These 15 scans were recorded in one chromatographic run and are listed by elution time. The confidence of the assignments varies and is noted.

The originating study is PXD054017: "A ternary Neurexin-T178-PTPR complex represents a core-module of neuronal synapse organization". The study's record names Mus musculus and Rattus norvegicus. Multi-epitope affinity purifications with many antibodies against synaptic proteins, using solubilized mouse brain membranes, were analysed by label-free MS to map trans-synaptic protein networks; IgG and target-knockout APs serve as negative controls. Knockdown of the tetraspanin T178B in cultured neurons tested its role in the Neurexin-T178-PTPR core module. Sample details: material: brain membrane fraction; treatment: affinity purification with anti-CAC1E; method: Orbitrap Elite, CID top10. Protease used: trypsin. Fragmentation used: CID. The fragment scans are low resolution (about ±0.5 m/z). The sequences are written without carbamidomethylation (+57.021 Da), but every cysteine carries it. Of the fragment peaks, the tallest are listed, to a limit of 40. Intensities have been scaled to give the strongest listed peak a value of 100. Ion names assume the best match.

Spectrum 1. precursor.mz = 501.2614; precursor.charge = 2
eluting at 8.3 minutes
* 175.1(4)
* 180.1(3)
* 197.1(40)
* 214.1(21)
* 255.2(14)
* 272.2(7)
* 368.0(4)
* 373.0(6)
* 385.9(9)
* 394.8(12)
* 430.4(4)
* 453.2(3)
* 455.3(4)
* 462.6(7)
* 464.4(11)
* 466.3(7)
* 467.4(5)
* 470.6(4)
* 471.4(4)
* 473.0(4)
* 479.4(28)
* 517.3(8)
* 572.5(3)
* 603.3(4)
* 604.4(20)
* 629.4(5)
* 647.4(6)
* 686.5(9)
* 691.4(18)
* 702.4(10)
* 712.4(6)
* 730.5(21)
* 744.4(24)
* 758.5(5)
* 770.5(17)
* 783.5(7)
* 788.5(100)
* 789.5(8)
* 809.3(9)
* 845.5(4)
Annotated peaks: 175.1 -> y1 +R, 272.2 -> y2 +P, 430.4 -> y4 +GT, 517.3 -> y5 +S, 604.4 -> y6 +S, 691.4 -> y7 +S, 788.5 -> y8 +P, 394.8 -> y8 2+, 473.0 -> y9 2+ +R, 214.1 -> b2 +GR, 629.4 -> b7, 730.5 -> b8 +T, 255.2 -> y2-NH3, 770.5 -> y8-H2O, 385.9 -> y8-H2O 2+, 197.1 -> b2-NH3, 712.4 -> b8-H2O, 702.4 -> a8, 789.5 -> y8 isotope
Top candidate: GRPSSSGTPR - 0.99

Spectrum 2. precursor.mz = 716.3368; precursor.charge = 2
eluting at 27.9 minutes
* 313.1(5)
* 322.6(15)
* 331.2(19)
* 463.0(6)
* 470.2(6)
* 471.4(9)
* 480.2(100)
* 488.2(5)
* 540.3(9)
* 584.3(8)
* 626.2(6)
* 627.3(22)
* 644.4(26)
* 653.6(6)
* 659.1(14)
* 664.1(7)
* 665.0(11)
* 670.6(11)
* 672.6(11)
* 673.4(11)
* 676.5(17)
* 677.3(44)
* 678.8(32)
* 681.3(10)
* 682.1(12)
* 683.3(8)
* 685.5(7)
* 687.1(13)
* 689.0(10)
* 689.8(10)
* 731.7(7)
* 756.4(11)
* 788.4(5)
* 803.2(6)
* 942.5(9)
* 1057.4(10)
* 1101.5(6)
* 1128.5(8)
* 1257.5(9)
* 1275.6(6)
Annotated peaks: 331.2 -> y2 +RR, 644.4 -> y5 +SPE, 480.2 -> y7 2+ +WE, 659.1 -> b6, 788.4 -> b7 +E, 1101.5 -> b10 +SPE, 1257.5 -> b11 +R, 313.1 -> y2-H2O, 540.3 -> y4-NH3, 626.2 -> y5-H2O, 627.3 -> y5-NH3, 756.4 -> y6-NH3, 942.5 -> y7-NH3, 471.4 -> y7-H2O 2+, 1057.4 -> y8-NH3, 1128.5 -> y9-NH3, 678.8 -> y11-H2O 2+
Top candidate: GTQADWESPERR - 0.90

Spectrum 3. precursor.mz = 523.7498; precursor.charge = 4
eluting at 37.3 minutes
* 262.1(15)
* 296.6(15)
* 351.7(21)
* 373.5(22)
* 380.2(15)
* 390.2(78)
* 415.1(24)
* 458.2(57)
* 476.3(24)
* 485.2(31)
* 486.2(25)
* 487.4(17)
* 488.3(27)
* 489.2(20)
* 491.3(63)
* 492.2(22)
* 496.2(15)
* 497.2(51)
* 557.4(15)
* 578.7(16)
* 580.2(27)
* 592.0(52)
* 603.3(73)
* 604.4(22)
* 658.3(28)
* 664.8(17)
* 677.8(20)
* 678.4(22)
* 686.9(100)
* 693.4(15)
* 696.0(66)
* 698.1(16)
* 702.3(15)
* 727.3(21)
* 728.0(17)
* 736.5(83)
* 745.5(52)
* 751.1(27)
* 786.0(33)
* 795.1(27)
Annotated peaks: 262.1 -> y2 +SR, 390.2 -> y3 +Q, 592.0 -> y5 +SD, 296.6 -> y5 2+, 696.0 -> y14 2+, 745.5 -> y15 2+ +V, 795.1 -> y16 2+ +V, 603.3 -> b6, 702.3 -> b7 +V, 458.2 -> b9 2+ +GR, 578.7 -> b12 2+ +PGS, 664.8 -> b14 2+ +GD, 693.4 -> b15 2+ +G, 751.1 -> b16 2+ +D, 604.4 -> b6 isotope
Top candidate: FGEAVVVGRPGSGDGDSDQSR - 0.99

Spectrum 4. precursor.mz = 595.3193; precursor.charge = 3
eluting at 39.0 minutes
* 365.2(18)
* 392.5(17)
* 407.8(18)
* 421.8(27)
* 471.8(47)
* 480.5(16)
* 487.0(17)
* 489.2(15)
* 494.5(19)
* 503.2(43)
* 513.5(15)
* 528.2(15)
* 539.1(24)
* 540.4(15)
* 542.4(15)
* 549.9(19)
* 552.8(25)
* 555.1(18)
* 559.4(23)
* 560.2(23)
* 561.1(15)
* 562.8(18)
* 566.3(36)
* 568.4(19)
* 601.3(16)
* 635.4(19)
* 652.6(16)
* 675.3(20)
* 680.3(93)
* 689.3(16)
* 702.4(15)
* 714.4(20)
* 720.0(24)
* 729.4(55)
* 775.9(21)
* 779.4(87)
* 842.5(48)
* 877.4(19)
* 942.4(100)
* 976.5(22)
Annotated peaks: 566.3 -> y5, 680.3 -> y6 +N, 779.4 -> y7 +V, 942.4 -> y8 +Y, 471.8 -> y8 2+, 528.2 -> y9 2+ +I, 601.3 -> b6, 729.4 -> b7 +Q, 365.2 -> b7 2+, 842.5 -> b8 +I, 421.8 -> b8 2+, 503.2 -> b9 2+ +Y, 552.8 -> b10 2+ +V, 702.4 -> b13 2+ +NNA, 775.9 -> b14 2+ +F, 494.5 -> b9-H2O 2+
Top candidate: KVTSGQQIYVNNAFSK - 0.99

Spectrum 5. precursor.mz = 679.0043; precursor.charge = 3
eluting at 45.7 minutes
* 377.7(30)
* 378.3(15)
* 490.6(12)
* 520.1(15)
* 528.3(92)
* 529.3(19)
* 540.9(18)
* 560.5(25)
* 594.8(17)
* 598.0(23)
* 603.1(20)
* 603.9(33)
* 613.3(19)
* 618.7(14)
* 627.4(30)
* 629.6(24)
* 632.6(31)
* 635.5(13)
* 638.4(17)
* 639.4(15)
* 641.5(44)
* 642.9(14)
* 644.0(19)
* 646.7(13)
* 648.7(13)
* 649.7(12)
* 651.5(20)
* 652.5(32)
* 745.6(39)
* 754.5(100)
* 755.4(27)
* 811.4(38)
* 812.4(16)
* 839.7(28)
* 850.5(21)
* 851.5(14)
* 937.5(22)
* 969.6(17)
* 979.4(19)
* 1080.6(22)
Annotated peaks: 528.3 -> y6, 754.5 -> y8 +PE, 377.7 -> y8 2+, 613.3 -> y14 2+, 651.5 -> b6, 811.4 -> b7 +C, 979.4 -> b9 +PA, 1080.6 -> b10 +T, 540.9 -> b10 2+, 598.0 -> b12 2+ +GG, 641.5 -> b13 2+ +S, 560.5 -> b11-H2O 2+, 632.6 -> b13-H2O 2+, 745.6 -> b15-H2O 2+, 529.3 -> y6 isotope, 755.4 -> y8 isotope, 812.4 -> b7 isotope
Top candidate: LPEPTLCPATGGSPEPGAAGR - 0.90

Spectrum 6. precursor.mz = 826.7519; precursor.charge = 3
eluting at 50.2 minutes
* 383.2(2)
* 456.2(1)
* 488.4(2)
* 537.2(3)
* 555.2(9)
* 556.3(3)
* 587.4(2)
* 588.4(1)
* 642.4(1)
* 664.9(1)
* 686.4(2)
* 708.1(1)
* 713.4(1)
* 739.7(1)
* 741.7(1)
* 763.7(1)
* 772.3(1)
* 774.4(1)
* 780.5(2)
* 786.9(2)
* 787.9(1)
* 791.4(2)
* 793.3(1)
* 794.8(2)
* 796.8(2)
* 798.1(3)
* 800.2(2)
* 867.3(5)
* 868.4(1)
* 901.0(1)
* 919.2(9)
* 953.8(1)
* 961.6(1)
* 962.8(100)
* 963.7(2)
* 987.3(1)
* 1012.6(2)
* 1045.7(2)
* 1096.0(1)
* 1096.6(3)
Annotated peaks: 587.4 -> y5, 919.2 -> y16 2+, 962.8 -> y17 2+ +S, 555.2 -> b6, 867.3 -> b9 +SPQ, 537.2 -> b6-H2O, 556.3 -> b6 isotope, 588.4 -> y5 isotope, 868.4 -> b9 isotope
Top candidate: DTAPAVSPQPPAQEQDCVVVITR - 0.90

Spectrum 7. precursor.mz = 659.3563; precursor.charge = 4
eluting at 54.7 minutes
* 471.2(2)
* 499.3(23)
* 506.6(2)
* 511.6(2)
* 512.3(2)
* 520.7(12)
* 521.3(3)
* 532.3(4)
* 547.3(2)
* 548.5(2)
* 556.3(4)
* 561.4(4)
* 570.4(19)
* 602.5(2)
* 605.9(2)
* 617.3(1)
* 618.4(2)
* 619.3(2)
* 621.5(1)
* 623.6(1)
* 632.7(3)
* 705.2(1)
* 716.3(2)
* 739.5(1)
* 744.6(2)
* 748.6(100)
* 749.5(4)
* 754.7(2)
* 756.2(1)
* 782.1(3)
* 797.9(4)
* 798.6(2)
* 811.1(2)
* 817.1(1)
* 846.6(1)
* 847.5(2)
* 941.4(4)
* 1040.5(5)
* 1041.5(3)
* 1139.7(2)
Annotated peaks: 748.6 -> y14 2+, 499.3 -> y14 3+, 797.9 -> y15 2+ +V, 941.4 -> b8, 471.2 -> b8 2+, 1040.5 -> b9 +V, 520.7 -> b9 2+, 570.4 -> b10 2+ +V, 1041.5 -> b9 isotope
Top candidate: TEHTPPYDVVPSM(ox)RPVVLVGPSLK - 0.60

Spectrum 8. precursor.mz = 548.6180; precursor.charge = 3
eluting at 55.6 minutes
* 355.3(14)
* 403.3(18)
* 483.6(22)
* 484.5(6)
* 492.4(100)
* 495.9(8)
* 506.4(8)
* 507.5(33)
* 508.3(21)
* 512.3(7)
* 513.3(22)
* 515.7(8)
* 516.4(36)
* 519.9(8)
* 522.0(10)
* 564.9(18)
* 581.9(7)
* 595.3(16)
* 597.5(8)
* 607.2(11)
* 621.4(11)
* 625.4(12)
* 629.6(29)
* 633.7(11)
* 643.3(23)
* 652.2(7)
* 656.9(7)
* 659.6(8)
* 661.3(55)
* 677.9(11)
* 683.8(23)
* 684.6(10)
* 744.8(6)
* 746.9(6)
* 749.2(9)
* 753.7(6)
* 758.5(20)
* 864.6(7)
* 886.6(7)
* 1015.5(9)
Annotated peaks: 403.3 -> y4, 516.4 -> y5 +I, 629.6 -> y6 +I, 886.6 -> y8 +QE, 492.4 -> y9 2+ +P, 684.6 -> y13 2+, 749.2 -> y14 2+ +E, 661.3 -> b6, 1015.5 -> b9 +PQE, 564.9 -> b10 2+ +I, 621.4 -> b11 2+ +I, 656.9 -> b12 2+ +A, 483.6 -> y9-H2O 2+, 643.3 -> b6-H2O, 758.5 -> y7 or b7
Top candidate: M(ox)EPSSLPQEIIANAK - 0.99

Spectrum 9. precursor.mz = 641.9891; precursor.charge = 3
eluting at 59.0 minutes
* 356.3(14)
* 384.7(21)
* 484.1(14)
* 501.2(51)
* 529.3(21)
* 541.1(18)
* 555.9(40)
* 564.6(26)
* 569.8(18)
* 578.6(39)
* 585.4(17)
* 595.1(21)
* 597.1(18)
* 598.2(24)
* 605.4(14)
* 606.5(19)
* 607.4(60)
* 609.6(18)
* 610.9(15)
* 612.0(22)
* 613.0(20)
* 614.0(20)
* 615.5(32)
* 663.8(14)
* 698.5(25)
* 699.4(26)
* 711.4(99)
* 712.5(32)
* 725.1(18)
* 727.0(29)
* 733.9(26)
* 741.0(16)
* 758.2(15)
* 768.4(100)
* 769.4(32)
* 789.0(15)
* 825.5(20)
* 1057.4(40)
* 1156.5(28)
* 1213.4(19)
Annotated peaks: 501.2 -> y5, 711.4 -> y7 +PI, 356.3 -> y7 2+, 768.4 -> y8 +G, 384.7 -> y8 2+, 699.4 -> b6, 1057.4 -> b9 +WDG, 529.3 -> b9 2+, 1156.5 -> b10 +V, 578.6 -> b10 2+, 1213.4 -> b11 +G, 607.4 -> b11 2+, 569.8 -> b10-H2O 2+, 598.2 -> b11-H2O 2+, 712.5 -> y7 isotope, 769.4 -> y8 isotope
Top candidate: TPQEDQWDGVGPIPGLSK - 0.90

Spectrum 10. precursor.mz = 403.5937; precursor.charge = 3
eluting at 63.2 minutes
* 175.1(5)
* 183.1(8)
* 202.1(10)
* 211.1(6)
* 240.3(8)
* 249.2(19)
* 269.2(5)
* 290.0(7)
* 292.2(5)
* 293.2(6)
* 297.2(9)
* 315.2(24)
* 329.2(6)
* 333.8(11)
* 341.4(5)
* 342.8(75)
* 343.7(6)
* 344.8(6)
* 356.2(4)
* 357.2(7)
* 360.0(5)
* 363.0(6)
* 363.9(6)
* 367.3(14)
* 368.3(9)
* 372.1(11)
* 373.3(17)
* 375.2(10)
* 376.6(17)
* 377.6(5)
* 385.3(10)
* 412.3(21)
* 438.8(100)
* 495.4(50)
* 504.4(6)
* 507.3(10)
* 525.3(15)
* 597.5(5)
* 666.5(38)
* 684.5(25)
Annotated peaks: 373.3 -> y3 +IIK, 684.5 -> y6 +PTI, 342.8 -> y6 2+, 504.4 -> y9 2+ +IPI, 202.1 -> b2 +NS, 315.2 -> b3 +I, 412.3 -> b4 +P, 525.3 -> b5 +I, 356.2 -> y3-NH3, 333.8 -> y6-H2O 2+, 438.8 -> y8-H2O 2+, 495.4 -> y9-H2O 2+, 297.2 -> b3-H2O, 507.3 -> b5-H2O
Top candidate: NSIPIPTIIIK - 0.98

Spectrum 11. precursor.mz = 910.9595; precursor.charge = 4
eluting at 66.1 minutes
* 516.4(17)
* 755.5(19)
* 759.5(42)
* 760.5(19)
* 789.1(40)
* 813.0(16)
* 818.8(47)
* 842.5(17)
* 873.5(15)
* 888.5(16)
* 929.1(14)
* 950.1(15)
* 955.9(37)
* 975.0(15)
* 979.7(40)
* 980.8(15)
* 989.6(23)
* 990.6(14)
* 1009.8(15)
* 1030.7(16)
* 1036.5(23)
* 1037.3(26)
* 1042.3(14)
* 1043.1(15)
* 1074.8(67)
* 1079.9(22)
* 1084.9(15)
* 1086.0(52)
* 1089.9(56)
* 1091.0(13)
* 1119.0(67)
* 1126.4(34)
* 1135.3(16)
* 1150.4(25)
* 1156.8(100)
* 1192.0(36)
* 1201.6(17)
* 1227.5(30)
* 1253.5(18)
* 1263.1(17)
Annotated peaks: 516.4 -> y4, 759.5 -> y7 +GSV, 888.5 -> y8 +E, 989.6 -> y9 +T, 755.5 -> b7, 929.1 -> b17 2+, 979.7 -> b18 2+ +T, 1084.9 -> b20 2+ +PL, 1135.3 -> b21 2+ +T, 1192.0 -> b22 2+ +L, 1227.5 -> b23 2+ +A, 818.8 -> b23 3+, 1263.1 -> b24 2+ +A, 1009.8 -> b29 3+, 1119.0 -> b32 3+ +VEV, 842.5 -> b24 3+ or y16 2+, 760.5 -> y7 isotope, 990.6 -> y9 isotope
Top candidate: LLDKGLDPNYHDSDSGETPLTLAAQTEGSVEVIR - 0.90

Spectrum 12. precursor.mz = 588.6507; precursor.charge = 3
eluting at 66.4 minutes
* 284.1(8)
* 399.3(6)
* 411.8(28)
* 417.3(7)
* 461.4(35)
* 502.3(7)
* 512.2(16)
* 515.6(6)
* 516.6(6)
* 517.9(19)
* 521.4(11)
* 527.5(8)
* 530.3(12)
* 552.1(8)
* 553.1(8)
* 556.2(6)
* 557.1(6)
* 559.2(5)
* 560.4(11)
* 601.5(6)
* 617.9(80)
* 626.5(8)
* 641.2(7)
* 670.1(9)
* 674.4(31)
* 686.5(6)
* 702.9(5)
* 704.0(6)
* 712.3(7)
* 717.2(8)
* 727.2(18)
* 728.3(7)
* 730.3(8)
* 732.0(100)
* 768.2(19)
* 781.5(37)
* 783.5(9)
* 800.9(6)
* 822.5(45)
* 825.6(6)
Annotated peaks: 399.3 -> y3 +HSR, 527.5 -> y5 +GA, 626.5 -> y6 +V, 822.5 -> y8 +PV, 411.8 -> y8 2+, 461.4 -> y9 2+ +V, 517.9 -> y10 2+ +L, 617.9 -> y12 2+ +AE, 674.4 -> y13 2+ +L, 732.0 -> y14 2+ +D, 781.5 -> y15 2+ +V, 521.4 -> y15 3+, 417.3 -> b4, 530.3 -> b5 +L, 601.5 -> b6 +A, 730.3 -> b7 +E, 284.1 -> b3-H2O, 512.2 -> b5-H2O, 502.3 -> a5
Top candidate: DSVDLAELVPVVGAHSR - 0.99

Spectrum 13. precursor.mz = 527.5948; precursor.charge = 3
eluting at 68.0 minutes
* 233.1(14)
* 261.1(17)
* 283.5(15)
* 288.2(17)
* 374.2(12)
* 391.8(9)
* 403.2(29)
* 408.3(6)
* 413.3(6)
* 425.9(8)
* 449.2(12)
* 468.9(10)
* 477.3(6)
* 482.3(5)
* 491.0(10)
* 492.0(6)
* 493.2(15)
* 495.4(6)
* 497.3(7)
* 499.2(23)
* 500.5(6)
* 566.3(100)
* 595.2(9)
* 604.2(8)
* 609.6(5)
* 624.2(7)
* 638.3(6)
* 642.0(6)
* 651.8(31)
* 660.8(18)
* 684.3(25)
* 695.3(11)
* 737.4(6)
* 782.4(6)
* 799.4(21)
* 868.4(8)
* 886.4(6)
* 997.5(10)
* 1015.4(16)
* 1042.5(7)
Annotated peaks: 288.2 -> y2 +IR, 403.2 -> y3 +D, 566.3 -> y4 +Y, 283.5 -> y4 2+, 695.3 -> y5 +E, 782.4 -> y6 +S, 391.8 -> y6 2+, 449.2 -> y7 2+ +D, 604.2 -> y9 2+ +FY, 660.8 -> y10 2+ +I, 261.1 -> b2 +FI, 374.2 -> b3 +I, 684.3 -> b5 +FY, 799.4 -> b6 +D, 886.4 -> b7 +S, 1015.4 -> b8 +E, 1042.5 -> y8-H2O, 595.2 -> y9-H2O 2+, 651.8 -> y10-H2O 2+, 868.4 -> b7-H2O, 499.2 -> b8-H2O 2+, 638.3 -> b10-H2O 2+, 233.1 -> a2, 493.2 -> a4
Top candidate: FIIFYDSEYDIR - 0.99

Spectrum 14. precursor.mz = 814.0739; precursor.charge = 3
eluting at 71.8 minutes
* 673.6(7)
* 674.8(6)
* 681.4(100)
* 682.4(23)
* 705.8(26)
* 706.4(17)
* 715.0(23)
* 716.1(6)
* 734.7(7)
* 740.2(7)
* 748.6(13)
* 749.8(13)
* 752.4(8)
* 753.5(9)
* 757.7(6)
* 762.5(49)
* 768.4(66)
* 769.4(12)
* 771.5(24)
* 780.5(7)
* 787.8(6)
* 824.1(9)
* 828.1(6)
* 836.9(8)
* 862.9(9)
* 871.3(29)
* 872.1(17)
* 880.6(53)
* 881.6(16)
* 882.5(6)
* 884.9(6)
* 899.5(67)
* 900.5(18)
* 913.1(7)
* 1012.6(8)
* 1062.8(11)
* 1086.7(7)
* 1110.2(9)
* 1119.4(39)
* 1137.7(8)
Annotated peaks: 681.4 -> y7, 768.4 -> y8 +S, 899.5 -> y9 +M, 1012.6 -> y10 +L, 715.0 -> b11 2+, 771.5 -> b12 2+ +L, 836.9 -> b13 2+ +M, 880.6 -> b14 2+ +S, 1062.8 -> b18 2+, 1119.4 -> b19 2+ +L, 705.8 -> b11-H2O 2+, 762.5 -> b12-H2O 2+, 1110.2 -> b19-H2O 2+, 682.4 -> y7 isotope, 769.4 -> y8 isotope, 900.5 -> y9 isotope
Top candidate: IHYTEMYEM(ox)LTLMSPPLGLGK - 0.55; or IHYTEM(ox)YEMLTLMSPPLGLGK - 0.35
Too few site-determining ions to place the modification firmly.

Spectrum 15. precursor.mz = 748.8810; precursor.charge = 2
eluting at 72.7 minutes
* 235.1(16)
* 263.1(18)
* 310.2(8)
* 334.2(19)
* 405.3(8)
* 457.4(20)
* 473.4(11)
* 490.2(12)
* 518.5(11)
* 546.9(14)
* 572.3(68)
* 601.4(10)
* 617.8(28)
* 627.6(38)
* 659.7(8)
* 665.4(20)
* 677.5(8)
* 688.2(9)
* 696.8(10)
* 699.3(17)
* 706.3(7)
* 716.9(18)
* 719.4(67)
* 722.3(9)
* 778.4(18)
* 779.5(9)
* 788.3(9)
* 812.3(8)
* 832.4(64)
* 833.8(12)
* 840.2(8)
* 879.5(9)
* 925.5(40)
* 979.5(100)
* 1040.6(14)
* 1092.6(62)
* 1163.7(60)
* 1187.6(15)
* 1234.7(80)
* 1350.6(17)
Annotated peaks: 310.2 -> y2 +YK, 457.4 -> y3 +F, 572.3 -> y4 +D, 719.4 -> y5 +F, 832.4 -> y6 +I, 979.5 -> y7 +M(ox), 1092.6 -> y8 +L, 546.9 -> y8 2+, 1163.7 -> y9 +A, 1234.7 -> y10 +A, 617.8 -> y10 2+, 699.3 -> y11 2+ +Y, 263.1 -> b2 +VY, 334.2 -> b3 +A, 405.3 -> b4 +A, 518.5 -> b5 +L, 665.4 -> b6 +M(ox), 778.4 -> b7 +I, 925.5 -> b8 +F, 1040.6 -> b9 +D, 1187.6 -> b10 +F, 1350.6 -> b11 +Y, 235.1 -> a2, 490.2 -> y7 2+ or a5, 779.5 -> b7 isotope
Top candidate: VYAALM(ox)IFDFYK - 0.99